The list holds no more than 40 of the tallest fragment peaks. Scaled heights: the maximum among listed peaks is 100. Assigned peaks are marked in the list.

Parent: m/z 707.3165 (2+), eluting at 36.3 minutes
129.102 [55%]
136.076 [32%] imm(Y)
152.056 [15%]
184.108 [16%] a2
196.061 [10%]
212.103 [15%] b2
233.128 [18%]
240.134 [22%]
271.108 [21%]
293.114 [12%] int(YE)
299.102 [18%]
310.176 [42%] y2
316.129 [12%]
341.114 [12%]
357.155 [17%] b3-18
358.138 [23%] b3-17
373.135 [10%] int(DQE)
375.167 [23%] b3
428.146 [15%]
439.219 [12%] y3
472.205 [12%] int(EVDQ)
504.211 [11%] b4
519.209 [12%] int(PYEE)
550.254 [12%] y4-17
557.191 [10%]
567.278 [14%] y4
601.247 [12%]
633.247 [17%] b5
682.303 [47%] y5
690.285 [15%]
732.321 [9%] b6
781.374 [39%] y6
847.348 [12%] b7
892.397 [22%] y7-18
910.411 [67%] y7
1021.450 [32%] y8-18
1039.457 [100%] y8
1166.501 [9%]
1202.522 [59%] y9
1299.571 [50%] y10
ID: NPYEEVDQEKY (confidence 99%)
Elemental formula: C62H88N14O24
Monoisotopic mass: 1412.6096 Da
Precursor mass error: +6.3 ppm
Cleavages seen: 9 of 10
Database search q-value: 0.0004
Source protein: Mitochondrial genome maintenance exonuclease 1 (MGME1, Q9BQP7)
Precursor neutral mass: 1412.618 Da
Order taken from the database: K10-Y11

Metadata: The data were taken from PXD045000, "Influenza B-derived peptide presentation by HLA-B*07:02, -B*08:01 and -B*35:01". This one is from Homo sapiens. Recorded for this sample: strain: C1R.B*35:01; material: B-lymphoblastoid cells; genotype: transfected with HLA-B*35:01; treatment: uninfected; extract: HLA class I peptides immunopurified with W6/32 antibody; fraction: pool 2. Which protease was used? None; the peptides were measured undigested. Instrument = Q Exactive.